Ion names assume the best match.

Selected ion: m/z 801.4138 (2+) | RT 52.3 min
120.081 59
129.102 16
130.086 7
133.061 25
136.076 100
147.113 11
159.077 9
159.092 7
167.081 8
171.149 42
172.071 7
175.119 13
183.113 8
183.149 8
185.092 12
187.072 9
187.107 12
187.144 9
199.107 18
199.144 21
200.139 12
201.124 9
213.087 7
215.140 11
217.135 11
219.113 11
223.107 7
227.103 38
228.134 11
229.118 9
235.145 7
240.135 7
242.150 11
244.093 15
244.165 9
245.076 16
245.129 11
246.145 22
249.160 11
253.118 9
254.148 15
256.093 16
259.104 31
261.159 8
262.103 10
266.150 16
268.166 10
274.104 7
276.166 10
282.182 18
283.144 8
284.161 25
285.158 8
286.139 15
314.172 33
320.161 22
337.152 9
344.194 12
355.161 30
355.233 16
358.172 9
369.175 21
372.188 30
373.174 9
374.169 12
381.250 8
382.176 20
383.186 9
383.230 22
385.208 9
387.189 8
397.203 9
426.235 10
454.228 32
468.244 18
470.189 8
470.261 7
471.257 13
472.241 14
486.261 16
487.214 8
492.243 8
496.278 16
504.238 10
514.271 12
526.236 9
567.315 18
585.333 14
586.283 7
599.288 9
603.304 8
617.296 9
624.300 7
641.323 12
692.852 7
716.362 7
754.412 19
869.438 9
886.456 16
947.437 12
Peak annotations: 133.061 y_1 | 246.145 y_2 | 504.238 y_5 | 603.304 y_6 | 886.456 y_9 | 199.144 b_2 | 314.172 b_3 | 385.208 b_4 | 472.241 b_5 | 585.333 b_6 | 716.362 b_7 | 228.134 y_2-H2O | 229.118 y_2-NH3 | 487.214 y_5-NH3 | 586.283 y_6-NH3 | 869.438 y_9-NH3 | 454.228 b_5-H2O | 567.315 b_6-H2O | 171.149 a_2 | 256.093 DAS-H2O internal | 259.104 SGN internal | 266.150 PSV-H2O internal | 274.104 DAS internal | 284.161 PSV internal | 285.158 GNL internal | 286.139 VDA internal | 358.172 VSGN internal | 372.188 SGNL internal | 373.174 VDAS internal | 383.230 PSVV internal | 387.189 DASI internal | 470.261 PSVVS internal
Proposed sequence: VVDASIMPSVVSGNLN
Est. probability: 99%
Runners-up: n/a
Mods: none
Elemental formula: C68H116N18O24S
Calculated mass: 1600.8131 Da
Precursor error: -0.0 ppm
Share of listed intensity explained: 35%
Bond coverage: 10 of 15
Organism: Mus musculus
Specificity: one end was not made by the enzyme
Order not fixed by the main ion series: P8-V10, S12-N14

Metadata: Sample source (organism): Mus musculus. Conditions of this sample: material: kidney mitochondrial membranes; genotype: wild type; health: healthy; time: age 4-5 weeks. Digestion enzyme: trypsin. Instrument used: Q Exactive HF. Fragmentation used: HCD.